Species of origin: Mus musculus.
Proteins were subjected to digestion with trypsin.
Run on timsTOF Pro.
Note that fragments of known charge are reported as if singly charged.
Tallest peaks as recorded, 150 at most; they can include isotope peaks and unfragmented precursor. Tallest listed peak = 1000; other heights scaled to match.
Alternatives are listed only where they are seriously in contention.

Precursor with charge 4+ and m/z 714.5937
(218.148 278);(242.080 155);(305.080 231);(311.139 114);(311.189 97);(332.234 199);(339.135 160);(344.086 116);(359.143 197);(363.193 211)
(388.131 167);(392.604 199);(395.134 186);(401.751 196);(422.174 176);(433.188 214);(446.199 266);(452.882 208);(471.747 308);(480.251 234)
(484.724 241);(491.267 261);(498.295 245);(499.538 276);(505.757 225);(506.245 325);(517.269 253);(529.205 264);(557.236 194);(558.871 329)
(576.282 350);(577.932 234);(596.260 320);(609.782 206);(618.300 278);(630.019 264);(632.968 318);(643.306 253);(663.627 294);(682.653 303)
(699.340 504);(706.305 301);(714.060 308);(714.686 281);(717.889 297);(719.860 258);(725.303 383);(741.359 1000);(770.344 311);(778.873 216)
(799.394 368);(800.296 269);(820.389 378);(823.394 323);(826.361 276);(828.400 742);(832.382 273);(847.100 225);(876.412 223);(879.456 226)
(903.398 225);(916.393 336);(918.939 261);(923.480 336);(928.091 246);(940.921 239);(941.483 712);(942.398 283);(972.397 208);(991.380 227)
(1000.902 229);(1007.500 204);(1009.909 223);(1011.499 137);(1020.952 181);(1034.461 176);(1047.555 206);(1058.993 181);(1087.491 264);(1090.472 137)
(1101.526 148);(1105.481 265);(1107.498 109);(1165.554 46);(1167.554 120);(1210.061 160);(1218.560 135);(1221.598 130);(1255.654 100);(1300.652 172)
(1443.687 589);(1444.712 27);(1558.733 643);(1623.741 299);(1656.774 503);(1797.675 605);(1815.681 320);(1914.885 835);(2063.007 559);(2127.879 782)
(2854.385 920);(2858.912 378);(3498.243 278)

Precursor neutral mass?
Neutral mass = 4 × (m/z − 1.00728) = 2854.346 Da.

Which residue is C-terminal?
Arginine, symbol R.

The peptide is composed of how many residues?
It has 24 residues.

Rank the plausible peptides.
FQLHNTSIC(+57.02)VVNSHLAAHTEEYER
Est. probability: 0.99
Lower-ranked matches: none in contention

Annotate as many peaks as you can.
596.260: y4 | 609.782: y10++ | 725.303: y5 | 741.359: b6 | 770.344: y13-NH3++ | 778.873: y13++ | 826.361: y6 | 828.400: b7 | 923.480: b8-H2O | 941.483: b8 | 1034.461: y8 | 1087.491: y9-H2O | 1101.526: b9 | 1105.481: y9 | 1165.554: y20++ | 1218.560: y10 | 1914.885: y16

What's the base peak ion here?
At m/z 741.359: b6, corresponding to the first 6 residues (FQLHNT), charge 1+.